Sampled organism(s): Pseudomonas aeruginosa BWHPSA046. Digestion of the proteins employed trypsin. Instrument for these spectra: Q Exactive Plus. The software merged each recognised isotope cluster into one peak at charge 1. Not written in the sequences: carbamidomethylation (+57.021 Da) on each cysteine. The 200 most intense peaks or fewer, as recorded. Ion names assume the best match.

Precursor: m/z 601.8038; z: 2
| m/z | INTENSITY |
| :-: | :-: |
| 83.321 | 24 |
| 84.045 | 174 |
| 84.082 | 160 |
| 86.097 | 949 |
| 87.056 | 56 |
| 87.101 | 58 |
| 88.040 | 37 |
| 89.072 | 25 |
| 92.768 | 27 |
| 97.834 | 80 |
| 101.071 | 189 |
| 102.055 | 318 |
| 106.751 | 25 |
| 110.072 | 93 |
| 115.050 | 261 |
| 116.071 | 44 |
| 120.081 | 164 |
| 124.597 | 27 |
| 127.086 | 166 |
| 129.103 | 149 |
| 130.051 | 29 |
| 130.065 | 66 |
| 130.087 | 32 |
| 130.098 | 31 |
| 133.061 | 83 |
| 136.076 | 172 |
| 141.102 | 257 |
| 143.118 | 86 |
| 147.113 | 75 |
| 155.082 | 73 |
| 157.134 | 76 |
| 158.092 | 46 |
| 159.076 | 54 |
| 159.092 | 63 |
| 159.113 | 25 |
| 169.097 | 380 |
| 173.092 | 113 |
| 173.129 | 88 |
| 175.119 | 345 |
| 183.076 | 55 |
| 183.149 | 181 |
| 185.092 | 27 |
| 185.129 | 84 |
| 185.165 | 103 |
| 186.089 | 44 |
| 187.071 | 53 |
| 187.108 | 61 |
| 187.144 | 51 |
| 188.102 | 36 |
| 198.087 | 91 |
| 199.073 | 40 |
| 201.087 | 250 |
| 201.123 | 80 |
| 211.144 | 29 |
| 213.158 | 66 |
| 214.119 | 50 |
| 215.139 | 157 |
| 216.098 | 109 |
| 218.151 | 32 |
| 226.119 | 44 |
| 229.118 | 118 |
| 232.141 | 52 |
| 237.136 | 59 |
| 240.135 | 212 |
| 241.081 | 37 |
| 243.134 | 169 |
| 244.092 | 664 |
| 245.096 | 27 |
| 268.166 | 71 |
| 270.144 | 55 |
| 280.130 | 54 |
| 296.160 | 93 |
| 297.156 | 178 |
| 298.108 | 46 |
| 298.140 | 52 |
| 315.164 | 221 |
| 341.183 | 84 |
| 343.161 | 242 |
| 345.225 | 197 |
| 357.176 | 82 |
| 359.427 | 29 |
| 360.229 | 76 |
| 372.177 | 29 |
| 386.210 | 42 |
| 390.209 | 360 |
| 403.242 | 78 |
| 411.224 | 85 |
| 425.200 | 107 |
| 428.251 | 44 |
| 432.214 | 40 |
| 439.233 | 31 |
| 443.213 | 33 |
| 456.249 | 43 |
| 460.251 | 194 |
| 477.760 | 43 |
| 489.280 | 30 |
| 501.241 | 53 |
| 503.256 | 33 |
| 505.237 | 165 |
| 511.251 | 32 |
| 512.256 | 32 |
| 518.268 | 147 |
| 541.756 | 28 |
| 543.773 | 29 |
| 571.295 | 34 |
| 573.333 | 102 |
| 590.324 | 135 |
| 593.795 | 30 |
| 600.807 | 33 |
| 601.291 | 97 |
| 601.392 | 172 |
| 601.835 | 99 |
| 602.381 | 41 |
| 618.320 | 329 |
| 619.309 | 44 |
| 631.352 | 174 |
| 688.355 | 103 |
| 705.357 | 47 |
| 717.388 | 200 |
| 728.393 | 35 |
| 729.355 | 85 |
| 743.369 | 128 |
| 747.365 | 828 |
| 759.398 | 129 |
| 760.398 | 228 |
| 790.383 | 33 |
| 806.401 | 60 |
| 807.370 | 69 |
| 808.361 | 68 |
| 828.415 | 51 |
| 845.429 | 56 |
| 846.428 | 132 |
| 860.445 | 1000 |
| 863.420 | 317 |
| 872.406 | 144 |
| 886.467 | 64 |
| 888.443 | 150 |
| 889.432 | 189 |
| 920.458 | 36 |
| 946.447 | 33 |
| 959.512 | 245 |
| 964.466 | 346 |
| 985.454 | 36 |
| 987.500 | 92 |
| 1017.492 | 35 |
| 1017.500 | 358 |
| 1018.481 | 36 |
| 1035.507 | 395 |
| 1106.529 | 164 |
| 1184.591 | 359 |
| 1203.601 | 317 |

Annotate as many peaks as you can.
[(175.119, "y1 +R"), (390.209, "y4 +SGA"), (505.237, "y5 +D"), (618.320, "y6 +L"), (747.365, "y7 +E"), (860.445, "y8 +I"), (959.512, "y9 +V"), (115.050, "b2 +GG"), (244.092, "b3 +E"), (343.161, "b4 +V"), (456.249, "b5 +I"), (158.092, "y1-NH3"), (729.355, "y7-H2O"), (87.056, "a2"), (216.098, "a3"), (315.164, "a4"), (428.251, "a5"), (84.045, "immonium E-H2O"), (86.097, "immonium L/I"), (88.040, "immonium D"), (102.055, "immonium E"), (87.101, "immonium L/I M+1"), (245.096, "b3 M+1")]

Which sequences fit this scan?
GGEVIELDSGAR
Estimated confidence: confident, 99%

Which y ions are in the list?
y1, y4, y5, y6, y7, y8 and y9.